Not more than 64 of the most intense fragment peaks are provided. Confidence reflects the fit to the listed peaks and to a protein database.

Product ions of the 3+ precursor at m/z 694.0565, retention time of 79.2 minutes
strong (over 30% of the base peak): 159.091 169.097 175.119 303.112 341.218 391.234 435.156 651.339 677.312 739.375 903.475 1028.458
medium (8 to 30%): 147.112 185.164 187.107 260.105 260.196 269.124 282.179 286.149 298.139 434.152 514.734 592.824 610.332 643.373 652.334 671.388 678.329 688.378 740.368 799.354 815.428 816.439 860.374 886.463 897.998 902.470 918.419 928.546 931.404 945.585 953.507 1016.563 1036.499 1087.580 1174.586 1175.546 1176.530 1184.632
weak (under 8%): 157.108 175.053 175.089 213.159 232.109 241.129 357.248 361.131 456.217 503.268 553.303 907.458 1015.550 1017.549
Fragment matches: 739.375: b7, 175.119: y1, 1036.499: b10, 688.378: prec-NH3³⁺, 286.149: b2, 928.546: y8-NH3, 897.998: y17²⁺, 671.388: y12²⁺, 953.507: b18²⁺, 269.124: b2-NH3, 610.332: b6, 945.585: y8, 907.458: b9, 157.108: y1-H2O, 553.303: b5
What it could be: {"REPAVGEPAEVTTTVLVRR": "90%"}
Modified residues: none | Molecular formula: C89H154N28O29 | Calculated mass: 2079.1437 Da | Share of listed intensity explained: 19% | Backbone bonds with an ion: 8 of 18 | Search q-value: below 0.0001 | Protein's organism: Homo sapiens | Measured neutral mass: 2079.148 Da | Order not fixed by the main ion series: R1-E2, P3-V5, P8-A9, T12-R18

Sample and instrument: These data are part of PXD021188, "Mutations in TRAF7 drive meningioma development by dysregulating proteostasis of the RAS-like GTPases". Sample source (organism): Homo sapiens. Sample conditions: material: primary meningeal cells; extract: tryptic digest, total proteome. Peptides were produced with trypsin as the protease. The experiment used Q Exactive HF as its mass spectrometer.